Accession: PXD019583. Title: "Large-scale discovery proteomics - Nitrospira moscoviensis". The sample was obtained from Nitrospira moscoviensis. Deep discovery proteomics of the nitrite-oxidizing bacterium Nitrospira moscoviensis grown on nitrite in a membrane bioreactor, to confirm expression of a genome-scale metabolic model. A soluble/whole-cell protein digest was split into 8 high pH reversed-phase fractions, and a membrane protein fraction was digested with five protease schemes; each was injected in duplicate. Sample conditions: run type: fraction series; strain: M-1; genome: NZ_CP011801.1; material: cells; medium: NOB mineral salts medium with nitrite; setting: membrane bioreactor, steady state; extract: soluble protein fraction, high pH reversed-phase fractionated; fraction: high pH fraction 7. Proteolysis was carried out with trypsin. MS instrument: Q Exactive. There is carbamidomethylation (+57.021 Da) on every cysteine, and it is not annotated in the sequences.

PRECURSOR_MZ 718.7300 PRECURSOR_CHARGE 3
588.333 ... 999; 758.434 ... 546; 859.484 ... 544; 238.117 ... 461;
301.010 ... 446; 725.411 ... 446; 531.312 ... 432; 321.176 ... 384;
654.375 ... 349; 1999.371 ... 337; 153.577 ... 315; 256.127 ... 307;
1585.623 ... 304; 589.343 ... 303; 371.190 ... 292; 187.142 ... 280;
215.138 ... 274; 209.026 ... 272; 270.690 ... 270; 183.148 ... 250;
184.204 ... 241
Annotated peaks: 321.176 y3 +SSK, 531.312 y5 +PL, 588.333 y6 +G, 758.434 y8 +GL, 859.484 y9 +T, 654.375 b6, 725.411 b7 +A, 187.142 internal IT-CO, 215.138 internal IT, 238.117 internal PGT-H2O, 256.127 internal PGT, 371.190 internal QEL
ID: VAQELLAPGTMAITGLGPLSSK [probable, 90%]
Modifications: none
Error: -3.9 ppm
Intensity explained: 66%
Backbone bonds with an ion: 7 of 21
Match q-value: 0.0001
Source protein: Putative zinc protease YmxG (ymxG, A0A0K2GIT6)
Residues: 390-411
Order taken from the database: V1-L6, P8-I13, G15-L16, P18-L19, S20-K22